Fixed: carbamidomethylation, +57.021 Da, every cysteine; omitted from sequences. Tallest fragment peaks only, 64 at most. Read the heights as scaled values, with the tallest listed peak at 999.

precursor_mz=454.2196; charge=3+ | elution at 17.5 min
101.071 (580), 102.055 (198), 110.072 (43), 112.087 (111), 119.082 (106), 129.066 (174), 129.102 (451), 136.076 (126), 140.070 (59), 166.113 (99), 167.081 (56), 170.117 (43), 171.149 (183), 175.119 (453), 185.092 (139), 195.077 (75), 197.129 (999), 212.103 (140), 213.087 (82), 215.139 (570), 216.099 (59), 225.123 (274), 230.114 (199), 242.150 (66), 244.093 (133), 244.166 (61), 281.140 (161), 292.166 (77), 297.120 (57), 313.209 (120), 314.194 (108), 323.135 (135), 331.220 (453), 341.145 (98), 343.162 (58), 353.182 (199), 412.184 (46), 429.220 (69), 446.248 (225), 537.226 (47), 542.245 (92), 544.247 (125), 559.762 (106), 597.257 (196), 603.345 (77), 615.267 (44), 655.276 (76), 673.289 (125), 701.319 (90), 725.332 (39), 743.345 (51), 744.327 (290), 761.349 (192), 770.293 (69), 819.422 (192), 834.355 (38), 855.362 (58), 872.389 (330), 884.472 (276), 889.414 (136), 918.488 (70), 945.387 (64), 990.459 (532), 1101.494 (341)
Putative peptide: ELQTQAEDDRR
Match confidence: very high, 99%
Modifications: none; Elemental formula: C53H89N19O23; Calculated mass: 1359.6379 Da; Backbone bonds with an ion: 8 of 10; Precursor neutral mass: 1359.637 Da
Assignments:
101.07 → immonium Q
102.06 → a1
112.09 → immonium R-17
166.11 → y2^2+
175.12 → y1
212.10 → int(QT-18)
215.14 → a2
225.12 → b2-18
230.11 → int(QT)
242.15 → int(LQ)
281.14 → y4^2+
313.21 → y2-18
314.19 → y2-17
331.22 → y2
353.18 → b3-18
429.22 → y3-17
446.25 → y3
544.25 → y4-17
559.76 → y9^2+
673.29 → y5-17
743.35 → y6-18
744.33 → y6-17
761.35 → y6
872.39 → y7-17
889.41 → y7
990.46 → y8
1101.49 → y9-17

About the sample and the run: The material is from Schistosoma mansoni. Sample conditions: material: esophageal fragment; time: adult, 45 days after mouse infection. For digestion, trypsin was used.